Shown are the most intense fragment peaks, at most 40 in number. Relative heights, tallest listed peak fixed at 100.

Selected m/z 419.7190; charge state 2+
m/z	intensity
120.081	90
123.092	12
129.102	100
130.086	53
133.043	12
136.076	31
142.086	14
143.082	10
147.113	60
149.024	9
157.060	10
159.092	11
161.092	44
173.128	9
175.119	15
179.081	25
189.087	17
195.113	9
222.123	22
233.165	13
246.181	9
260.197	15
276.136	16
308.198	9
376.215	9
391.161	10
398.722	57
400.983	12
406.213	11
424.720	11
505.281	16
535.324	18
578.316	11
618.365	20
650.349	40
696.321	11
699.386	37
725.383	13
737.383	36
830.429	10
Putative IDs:
1. TSDFQLK: 98%
Modified residues: none | Calculated mass: 837.4232 Da | Mass error: +0.3 ppm | Share of listed intensity explained: 51% | Backbone bonds with an ion: 5 of 6 | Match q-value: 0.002 | Organism: Dicentrarchus labrax | Order not fixed by the main ion series: F4-Q5
Peak labels: 129.10 y1-H2O, 120.08 imm. F, 147.11 y1, 130.09 y1-NH3, 161.09 a2, 650.35 y5, 737.38 y6, 535.32 y4, 189.09 b2, 260.20 y2, 391.16 internal DFQ

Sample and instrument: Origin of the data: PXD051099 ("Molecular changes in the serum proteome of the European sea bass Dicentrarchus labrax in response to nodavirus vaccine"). Material from Dicentrarchus labrax was analysed. Sample conditions: material: blood serum. The peptides result from digestion with trypsin. These spectra were measured on Orbitrap Exploris 480.